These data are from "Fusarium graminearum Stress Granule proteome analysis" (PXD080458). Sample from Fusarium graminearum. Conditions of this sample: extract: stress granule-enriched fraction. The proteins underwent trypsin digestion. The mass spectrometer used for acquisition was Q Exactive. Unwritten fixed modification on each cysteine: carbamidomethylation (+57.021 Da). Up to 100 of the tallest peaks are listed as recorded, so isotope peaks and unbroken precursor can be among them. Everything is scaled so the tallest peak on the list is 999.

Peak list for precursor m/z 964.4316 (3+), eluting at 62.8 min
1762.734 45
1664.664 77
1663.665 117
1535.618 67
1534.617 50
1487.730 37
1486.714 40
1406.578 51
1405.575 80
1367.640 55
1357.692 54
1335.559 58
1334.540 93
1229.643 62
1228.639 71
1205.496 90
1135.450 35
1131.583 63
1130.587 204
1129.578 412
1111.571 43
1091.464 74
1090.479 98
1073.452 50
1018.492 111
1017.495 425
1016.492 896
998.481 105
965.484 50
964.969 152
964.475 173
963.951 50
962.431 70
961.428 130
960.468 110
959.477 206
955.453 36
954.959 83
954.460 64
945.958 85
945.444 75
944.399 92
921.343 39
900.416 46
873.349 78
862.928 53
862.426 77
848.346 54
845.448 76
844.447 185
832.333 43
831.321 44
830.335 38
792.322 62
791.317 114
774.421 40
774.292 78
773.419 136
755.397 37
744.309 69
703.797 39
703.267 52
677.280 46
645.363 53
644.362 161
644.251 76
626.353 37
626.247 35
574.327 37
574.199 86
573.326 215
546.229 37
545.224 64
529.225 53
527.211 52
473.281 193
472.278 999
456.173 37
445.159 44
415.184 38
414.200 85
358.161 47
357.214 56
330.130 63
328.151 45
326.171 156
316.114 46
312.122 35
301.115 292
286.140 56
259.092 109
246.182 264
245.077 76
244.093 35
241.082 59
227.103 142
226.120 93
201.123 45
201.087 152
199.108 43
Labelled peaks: 246.182 is y2, 472.278 is y4, 573.326 is y5, 644.362 is y6, 844.447 is y8, 959.477 is y9, 1016.492 is y10, 1129.578 is y11, 1228.639 is y12, 1357.692 is y13, 1486.714 is y14, 301.115 is b3, 414.200 is b4, 529.225 is b5, 644.251 is b6, 791.317 is b7, 848.346 is b8, 961.428 is b9, 1090.479 is b10, 1205.496 is b11, 1334.540 is b12, 1405.575 is b13, 1534.617 is b14, 1663.665 is b15, 1762.734 is b16, 357.214 is y3-H2O, 626.353 is y6-H2O, 755.397 is y7-H2O, 998.481 is y10-H2O, 1111.571 is y11-H2O, 626.247 is b6-H2O, 774.292 is b7-NH3, 830.335 is b8-H2O, 831.321 is b8-NH3, 944.399 is b9-NH3, 1073.452 is b10-NH3, 199.108 is internal-TP, 201.087 is internal-EA, 227.103 is internal-PE, 241.082 is internal-EE-H2O, 244.093 is internal-GDA, 245.077 is internal-ED, 259.092 is internal-EE, 286.140 is internal-IGD, 312.122 is internal-EAE-H2O, 316.114 is internal-DEA, 326.171 is internal-PEV, 328.151 is internal-TPE, 330.130 is internal-EAE, 358.161 is internal-EID, 415.184 is internal-GEID, 445.159 is internal-EDEA, 473.281 is y4 13C, 574.327 is y5 13C, 645.363 is y6 13C, 792.322 is b7 13C, 845.448 is y8 13C, 962.431 is b9 13C, 1017.495 is y10 13C, 1018.492 is y10 13C2, 1130.587 is y11 13C, 1131.583 is y11 13C2, 1229.643 is y12 13C, 1406.578 is b13 13C, 1487.730 is y14 13C, 1535.618 is b14 13C, 1664.664 is b15 13C
What it could be:
- NGEIDDFGLEDEAEEVIGDAEATPEVK | 0.90
Modified residues: none
Theoretical neutral mass: 2890.2880 Da
Precursor mass error: -5.2 ppm
Bonds covered: 21 of 26
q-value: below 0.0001
From protein: Small ribosomal subunit protein mS23 (FUG_LOCUS55152, A0A4E9DKH5)
Protein positions: 234-260
Organism: Gibberella zeae